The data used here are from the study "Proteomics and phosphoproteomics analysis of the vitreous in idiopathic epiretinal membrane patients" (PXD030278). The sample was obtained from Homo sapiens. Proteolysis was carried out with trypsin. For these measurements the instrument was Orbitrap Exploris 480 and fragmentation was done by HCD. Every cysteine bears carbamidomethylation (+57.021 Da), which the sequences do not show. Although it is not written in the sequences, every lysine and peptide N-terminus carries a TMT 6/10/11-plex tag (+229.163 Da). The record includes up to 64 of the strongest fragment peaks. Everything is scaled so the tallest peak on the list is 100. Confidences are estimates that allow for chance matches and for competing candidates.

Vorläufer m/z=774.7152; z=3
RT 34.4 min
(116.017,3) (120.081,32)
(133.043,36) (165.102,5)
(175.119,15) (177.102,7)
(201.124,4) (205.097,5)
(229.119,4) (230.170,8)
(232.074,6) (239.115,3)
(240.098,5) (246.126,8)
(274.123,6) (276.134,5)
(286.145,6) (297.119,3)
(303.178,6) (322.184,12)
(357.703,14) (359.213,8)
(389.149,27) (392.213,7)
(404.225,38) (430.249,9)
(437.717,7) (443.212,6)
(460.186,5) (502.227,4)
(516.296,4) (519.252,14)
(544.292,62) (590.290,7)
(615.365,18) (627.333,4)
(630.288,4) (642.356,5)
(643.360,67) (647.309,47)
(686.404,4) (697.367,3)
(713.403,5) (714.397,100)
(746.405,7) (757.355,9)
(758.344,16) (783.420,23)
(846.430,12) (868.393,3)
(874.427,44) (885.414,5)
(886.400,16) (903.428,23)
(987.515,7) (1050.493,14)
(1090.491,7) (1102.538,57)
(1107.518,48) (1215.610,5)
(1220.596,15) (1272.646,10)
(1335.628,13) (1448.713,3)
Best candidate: EANVACLDLGFQQGADTQR (very high, 99%)
Mods: only the fixed ones; Formula: C94[13C]4H157N28[15N]O34S; Intensity explained: 88%; Backbone bonds with an ion: 17 of 18; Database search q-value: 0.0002; Measured neutral mass: 2321.124 Da
Marked peaks:
Imm-F	120.081
Imm-C(cam)	133.043
y1	175.119
int(GF-CO)	177.102
int(LD-CO)	201.124
int(GF)	205.097
int(LD)	229.119
whole tag	230.170
int(AC)	232.074
int(CL-CO)	246.126
int(CL)	274.123
int(FQ)	276.134
y2	303.178
b1	359.213
int(CLD)	389.149
y3	404.225
b2	430.249
y8-H2O++	443.212
int(ACLD)	460.186
y4-NH3	502.227
a3	516.296
y4	519.252
b3	544.292
y5	590.290
a4	615.365
y6-NH3	630.288
b4	643.360
y6	647.309
a5	686.404
b5-NH3	697.367
b5	714.397
y7-H2O	757.355
y7-NH3	758.344
a6	846.430
b6	874.427
y8-H2O	885.414
y8-NH3	886.400
y8	903.428
b7	987.515
y9	1050.493
y10-NH3	1090.491
b8	1102.538
y10	1107.518
y11	1220.596
b10	1272.646
y12	1335.628
y13	1448.713